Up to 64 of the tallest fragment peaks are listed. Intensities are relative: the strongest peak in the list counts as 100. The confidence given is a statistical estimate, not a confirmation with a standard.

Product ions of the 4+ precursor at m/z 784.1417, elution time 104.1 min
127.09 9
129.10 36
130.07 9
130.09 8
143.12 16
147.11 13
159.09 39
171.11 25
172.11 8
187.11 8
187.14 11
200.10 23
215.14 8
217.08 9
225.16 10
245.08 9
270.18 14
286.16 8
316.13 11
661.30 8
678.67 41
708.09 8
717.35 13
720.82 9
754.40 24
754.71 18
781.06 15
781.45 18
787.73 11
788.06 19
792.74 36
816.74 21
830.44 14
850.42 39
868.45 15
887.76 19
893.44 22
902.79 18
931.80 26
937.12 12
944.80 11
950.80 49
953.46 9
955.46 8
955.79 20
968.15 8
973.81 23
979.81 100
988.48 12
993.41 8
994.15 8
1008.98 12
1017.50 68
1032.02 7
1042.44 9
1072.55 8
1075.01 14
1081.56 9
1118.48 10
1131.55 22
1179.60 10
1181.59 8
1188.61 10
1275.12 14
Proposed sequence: GLVWETSVLDPEEGIRFRGMSIPEC(cam)QK, probable
PTMs: carbamidomethylation on C25
Calculated monoisotopic mass: 3132.5372 Da
Error: +0.1 ppm
Share of listed intensity explained: 43%
From protein: Citrate synthase (LOC113496076, A0A7E5VS57)
Protein positions: 79-105
Neutral mass: 3132.538 Da
Fragment ions: {"y17^2": 1017.50, "y17^3": 678.67, "y22^3": 850.42, "immonium W": 159.09, "y1-H2O": 129.10, "b2": 171.11, "y19^2": 1131.55, "y23^3": 893.44, "y21^3": 816.74, "y24^3 iso1": 955.79, "y20^3 iso1": 788.06, "a2": 143.12, "b3": 270.18, "y18^2": 1075.01, "y22^2": 1275.12, "y1": 147.11, "y25^3": 988.48, "y17-NH3^2": 1008.98, "y20^3": 787.73, "b11-H2O": 1179.60, "y5": 661.30, "y1-NH3": 130.09, "y24^3": 955.46}

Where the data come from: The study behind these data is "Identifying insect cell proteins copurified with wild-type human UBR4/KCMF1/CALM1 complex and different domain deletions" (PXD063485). The sample is from Trichoplusia ni. Proteolytic enzyme: trypsin. The instrument in this experiment was Orbitrap Exploris 480; ions were fragmented by HCD.